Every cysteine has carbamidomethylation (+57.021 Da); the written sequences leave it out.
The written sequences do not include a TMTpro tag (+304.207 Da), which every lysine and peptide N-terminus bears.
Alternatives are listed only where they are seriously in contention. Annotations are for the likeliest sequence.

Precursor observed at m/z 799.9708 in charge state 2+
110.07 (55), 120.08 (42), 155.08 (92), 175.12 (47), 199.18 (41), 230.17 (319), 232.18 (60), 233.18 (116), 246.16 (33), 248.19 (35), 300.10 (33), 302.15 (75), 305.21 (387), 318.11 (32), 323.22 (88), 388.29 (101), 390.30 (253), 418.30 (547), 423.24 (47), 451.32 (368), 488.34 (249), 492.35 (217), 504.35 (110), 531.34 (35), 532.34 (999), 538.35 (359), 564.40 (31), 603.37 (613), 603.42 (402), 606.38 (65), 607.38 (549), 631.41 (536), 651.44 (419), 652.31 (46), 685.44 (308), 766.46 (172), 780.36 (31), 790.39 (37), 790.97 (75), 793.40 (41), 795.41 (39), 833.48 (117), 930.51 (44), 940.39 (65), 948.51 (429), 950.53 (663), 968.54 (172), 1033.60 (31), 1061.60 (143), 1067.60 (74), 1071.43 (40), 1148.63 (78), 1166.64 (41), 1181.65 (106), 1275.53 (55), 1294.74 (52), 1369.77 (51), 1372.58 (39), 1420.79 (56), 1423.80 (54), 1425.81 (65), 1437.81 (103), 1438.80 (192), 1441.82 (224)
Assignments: 302.15 [internal VW[Oxidation]], 305.21 [tag ion], 318.11 [internal W[Oxidation]D], 390.30 [a(1)+], 418.30 [b(1)+], 451.32 [y(1)+], 504.35 [a(2)+], 532.34 [b(2)+], 538.35 [y(2)+], 603.42 [a(3)+], 631.41 [b(3)+], 651.44 [y(3)+], 766.46 [y(4)+], 790.97 [prec-H2O++], 833.48 [b(4)+], 930.51 [b(5)-H2O+], 948.51 [b(5)+], 950.53 [y(5)-H2O+], 968.54 [y(5)+], 1033.60 [a(6)+], 1061.60 [b(6)+], 1067.60 [y(6)+], 1148.63 [b(7)+], 1181.65 [y(7)+]
Sequence: LNVW[Oxidation]DLSK (very likely, 90%)
Chemical formula: C61[13C]14H121N13[15N]4O20
Precursor error: -3.4 ppm
Matched intensity: 60%
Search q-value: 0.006
Observed mass: 1597.927 Da
Order not shown by the fragments: none

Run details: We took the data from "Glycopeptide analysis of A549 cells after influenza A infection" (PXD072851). Experimental condition: organism: Homo sapiens; influenza A virus; strain: A549; material: cells; fraction: F13. Proteolysis: trypsin. The fragments were produced by HCD.